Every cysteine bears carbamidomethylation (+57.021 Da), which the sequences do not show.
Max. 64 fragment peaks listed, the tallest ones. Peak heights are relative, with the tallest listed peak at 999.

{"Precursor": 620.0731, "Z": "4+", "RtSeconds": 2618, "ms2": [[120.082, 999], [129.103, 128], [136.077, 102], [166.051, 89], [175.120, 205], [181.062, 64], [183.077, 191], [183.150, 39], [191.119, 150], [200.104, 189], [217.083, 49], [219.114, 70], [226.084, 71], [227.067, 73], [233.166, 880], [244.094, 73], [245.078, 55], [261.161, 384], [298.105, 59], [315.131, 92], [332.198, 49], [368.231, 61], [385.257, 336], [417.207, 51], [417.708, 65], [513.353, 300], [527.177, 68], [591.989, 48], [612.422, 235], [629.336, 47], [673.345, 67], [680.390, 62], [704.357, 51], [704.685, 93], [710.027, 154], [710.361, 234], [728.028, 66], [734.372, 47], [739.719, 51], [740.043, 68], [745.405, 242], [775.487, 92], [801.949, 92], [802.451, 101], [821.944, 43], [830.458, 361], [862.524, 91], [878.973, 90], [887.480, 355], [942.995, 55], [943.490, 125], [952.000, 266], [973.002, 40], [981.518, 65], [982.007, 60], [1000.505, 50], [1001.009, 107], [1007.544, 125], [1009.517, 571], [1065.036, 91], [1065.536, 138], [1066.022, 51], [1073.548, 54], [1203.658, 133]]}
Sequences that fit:
1. IFAQDENGIN(deam)RPVCSYVKPLR, probability 99%
Mods: deamidation on N10
Formula: C109H173N31O33S
Monoisotopic mass: 2476.2533 Da
Intensity explained: 78%
Cleavages seen: 14 of 20
Source protein: Centrosomal protein of 76 kDa (CEP76, Q8TAP6)
Species: Homo sapiens
Order not fixed by the main ion series: I1-F2, N10-C14, P19-L20
Peak assignments:
mz,ion
175.120,y1
385.257,y3
513.353,y4
612.422,y5
775.487,y6
862.524,y7
745.405,y12(2+)
801.949,y13(2+)
830.458,y14(2+)
887.480,y15(2+)
591.989,y15(3+)
952.000,y16(2+)
1009.517,y17(2+)
673.345,y17(3+)
1073.548,y18(2+)
739.719,y19(3+)
261.161,b2
332.198,b3
368.231,y3-NH3
821.944,y14-NH3(2+)
878.973,y15-NH3(2+)
942.995,y16-H2O(2+)
943.490,y16-NH3(2+)
1000.505,y17-H2O(2+)
1001.009,y17-NH3(2+)
1065.036,y18-NH3(2+)
233.166,a2
191.119,int. FA-CO
200.104,int. AQ
217.083,int. DE-CO
219.114,int. FA
227.067,int. DE-H2O
244.094,int. QD
245.078,int. DE
315.131,int. AQD
120.082,immonium F
136.077,immonium Y
802.451,y13(2+)+i
1065.536,y18-NH3(2+)+i

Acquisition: organism=Homo sapiens. The sample was digested using trypsin. Tandem mass spectra were obtained by HCD.